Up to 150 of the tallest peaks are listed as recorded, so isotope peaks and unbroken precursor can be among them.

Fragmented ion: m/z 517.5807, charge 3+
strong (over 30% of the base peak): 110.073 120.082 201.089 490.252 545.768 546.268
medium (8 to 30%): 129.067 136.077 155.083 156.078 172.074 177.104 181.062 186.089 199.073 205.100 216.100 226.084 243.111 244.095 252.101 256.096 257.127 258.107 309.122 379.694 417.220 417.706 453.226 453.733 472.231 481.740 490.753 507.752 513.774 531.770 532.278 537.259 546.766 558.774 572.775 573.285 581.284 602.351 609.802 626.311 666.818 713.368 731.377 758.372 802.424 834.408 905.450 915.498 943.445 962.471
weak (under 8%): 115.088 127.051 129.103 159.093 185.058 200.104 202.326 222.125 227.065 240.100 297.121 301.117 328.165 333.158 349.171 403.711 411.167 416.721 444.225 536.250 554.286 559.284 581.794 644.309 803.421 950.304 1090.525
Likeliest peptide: FGQGVHHAAGQAGNEA
Assignment confidence: confident
PTMs: none
Formula: C65H95N23O22
Error: +11.6 ppm
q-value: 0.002
From protein: Suprabasin (SBSN, Q6UWP8)
Species: Homo sapiens
Residues the ladder does not order: F1-G2, G4-H6, H7-A8, E15-A16
Ion assignments: 205.10: b(2) +FG | 333.16: b(3) +Q | 626.31: b(6) +GVH | 834.41: b(8) +HA | 417.71: b(8)^2 | 905.45: b(9) +A | 453.23: b(9)^2 | 962.47: b(10) +G | 481.74: b(10)^2 | 1090.53: b(11) +Q | 545.77: b(11)^2 | 581.28: b(12)^2 +A | 609.80: b(13)^2 +G | 666.82: b(14)^2 +N | 201.09: y(2)-H2O | 472.23: b(5)-NH3 | 444.23: b(9)-H2O^2 | 537.26: b(11)-NH3^2 | 572.78: b(12)-NH3^2 | 177.10: a(2) | 129.07: int AG | 172.07: int GN | 186.09: int GQ | 200.10: int QA | 216.10: int NE-CO | 226.08: int NE-H2O | 243.11: int GQG | 244.10: int NE | 257.13: int AGQ | 301.12: int GNE | 328.17: int AAGQ | 110.07: imm. H | 120.08: imm. F | 546.27: b(11)^2 iso1 | 546.77: b(11)^2 iso2

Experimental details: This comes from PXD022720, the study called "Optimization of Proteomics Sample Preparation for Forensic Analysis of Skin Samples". Source organism: Homo sapiens. The sample: material: epidermal skin (pooled from donors); extract: ProteaseMAX surfactant; time: 16 h trypsin digestion; digestion temperature: 37 °C. Proteins were digested with trypsin. Instrument: Q Exactive.